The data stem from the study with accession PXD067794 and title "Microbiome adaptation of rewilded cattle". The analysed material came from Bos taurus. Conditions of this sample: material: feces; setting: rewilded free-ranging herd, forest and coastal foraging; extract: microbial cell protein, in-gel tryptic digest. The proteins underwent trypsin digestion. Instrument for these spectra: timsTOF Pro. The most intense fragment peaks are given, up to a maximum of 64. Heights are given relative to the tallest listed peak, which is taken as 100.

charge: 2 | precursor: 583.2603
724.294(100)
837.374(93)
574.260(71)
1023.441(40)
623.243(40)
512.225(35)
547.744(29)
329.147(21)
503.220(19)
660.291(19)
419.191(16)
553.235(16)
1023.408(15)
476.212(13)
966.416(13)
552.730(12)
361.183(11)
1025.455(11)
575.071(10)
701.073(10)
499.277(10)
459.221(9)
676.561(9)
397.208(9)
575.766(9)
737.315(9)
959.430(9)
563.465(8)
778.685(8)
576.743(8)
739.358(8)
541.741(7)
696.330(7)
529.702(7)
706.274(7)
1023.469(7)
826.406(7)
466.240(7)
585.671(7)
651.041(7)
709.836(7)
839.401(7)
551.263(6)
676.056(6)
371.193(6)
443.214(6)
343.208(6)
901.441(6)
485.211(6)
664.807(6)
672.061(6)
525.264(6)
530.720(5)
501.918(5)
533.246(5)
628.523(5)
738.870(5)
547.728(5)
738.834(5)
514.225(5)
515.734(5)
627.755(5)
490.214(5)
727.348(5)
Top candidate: AAGELTM[+15.9949]DGQ[+0.9840]R
Est. probability: 95%
Also possible: none found
Calculated mass: 1164.5081 Da
Error: -1.8 ppm
Protein match: Fc gamma binding protein (FCGBP, A0AAA9SGY6)
Position in protein: 366-376
Order not fixed by the main ion series: G9-R11
Annotation:
724.294(100) "y6"
837.374(93) "y7"
574.260(71) "p-H2O^2"
1023.441(40) "y9"
623.243(40) "y5"
512.225(35) "y9^2"
547.744(29) "y10^2"
329.147(21) "b4"
503.220(19) "y9-H2O^2"
660.291(19) "y6-CH4SO"
419.191(16) "y7^2"
553.235(16) "none"
1023.408(15) "none"
476.212(13) "y4"
966.416(13) "y8"
552.730(12) "none"
361.183(11) "y3"
1025.455(11) "none"
575.071(10) "none"
701.073(10) "none"
499.277(10) "none"
459.221(9) "none"
676.561(9) "none"
397.208(9) "none"
575.766(9) "none"
737.315(9) "none"
959.430(9) "none"
563.465(8) "none"
778.685(8) "none"
576.743(8) "none"
739.358(8) "none"
541.741(7) "none"
696.330(7) "none"
529.702(7) "none"
706.274(7) "y6-H2O"
1023.469(7) "none"
826.406(7) "none"
466.240(7) "none"
585.671(7) "none"
651.041(7) "none"
709.836(7) "none"
839.401(7) "none"
551.263(6) "p-CH4SO^2"
676.056(6) "none"
371.193(6) "int. AGEL"
443.214(6) "none"
343.208(6) "none"
901.441(6) "none"
485.211(6) "none"
664.807(6) "none"
672.061(6) "none"
525.264(6) "b6-H2O"
530.720(5) "none"
501.918(5) "none"
533.246(5) "none"
628.523(5) "none"
738.870(5) "none"
547.728(5) "none"
738.834(5) "none"
514.225(5) "none"
515.734(5) "none"
627.755(5) "none"
490.214(5) "none"
727.348(5) "none"